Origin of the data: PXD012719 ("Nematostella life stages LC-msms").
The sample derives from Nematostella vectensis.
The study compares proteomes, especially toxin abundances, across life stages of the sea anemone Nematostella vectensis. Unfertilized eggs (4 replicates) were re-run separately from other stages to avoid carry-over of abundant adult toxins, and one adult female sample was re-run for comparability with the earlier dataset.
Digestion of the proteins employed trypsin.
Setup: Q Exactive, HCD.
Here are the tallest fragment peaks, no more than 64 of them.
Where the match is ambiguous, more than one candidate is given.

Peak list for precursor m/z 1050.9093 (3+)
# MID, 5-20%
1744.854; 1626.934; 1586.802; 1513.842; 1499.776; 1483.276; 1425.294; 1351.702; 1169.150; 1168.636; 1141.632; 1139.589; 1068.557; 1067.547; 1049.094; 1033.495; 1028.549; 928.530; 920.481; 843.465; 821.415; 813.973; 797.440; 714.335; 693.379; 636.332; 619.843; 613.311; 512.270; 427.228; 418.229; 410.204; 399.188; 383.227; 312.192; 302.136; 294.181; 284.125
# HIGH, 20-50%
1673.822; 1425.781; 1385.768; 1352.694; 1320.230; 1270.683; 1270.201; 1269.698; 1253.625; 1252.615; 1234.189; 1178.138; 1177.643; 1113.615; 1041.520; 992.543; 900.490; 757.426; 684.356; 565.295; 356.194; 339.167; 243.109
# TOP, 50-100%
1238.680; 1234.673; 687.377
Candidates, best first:
- VSDPITAIQELEEVLKFPLQGGVPGTSAVR (very high)
Modifications: none
Molecular formula: C141H232N36O45
Calculated mass: 3149.6972 Da
Source protein: Acyl-CoA dehydrogenase family member 10 (NEMVEDRAFT_v1g102677, A7S305)
Protein positions: 201-230
Protein's organism: Nematostella vectensis
Observed mass: 3149.706 Da
Order taken from the database: V1-D3, E12-V14, G22-V23, P24-R30
What each peak is: y7 687.377; y13 1238.680; y10 900.490; y24^2 isotope 1270.201; y25^2 1320.230; y22^2 isotope 1178.138; y23^2 1234.189; y14 1385.768; y21^2 1113.615; int LQGG 356.194; int QGG 243.109; y24^2 1269.698; b7 684.356; y15^2 757.426; y22^2 1177.643; y19^2 992.543; y11 1028.549; b8 797.440; y13^2 619.843; int PITA 383.227; y20^2 1049.094; y14^2 693.379; b3-H2O 284.125; y27^2 1425.294; b4 399.188; y15 1513.842; int PIT-H2O 294.181; b5 512.270; b26-NH3^2 1351.702; y9 843.465; y12 1141.632; b6 613.311; int PIT 312.192; y16 1626.934; y22-H2O^2 1168.636; b3 302.136; y16^2 813.973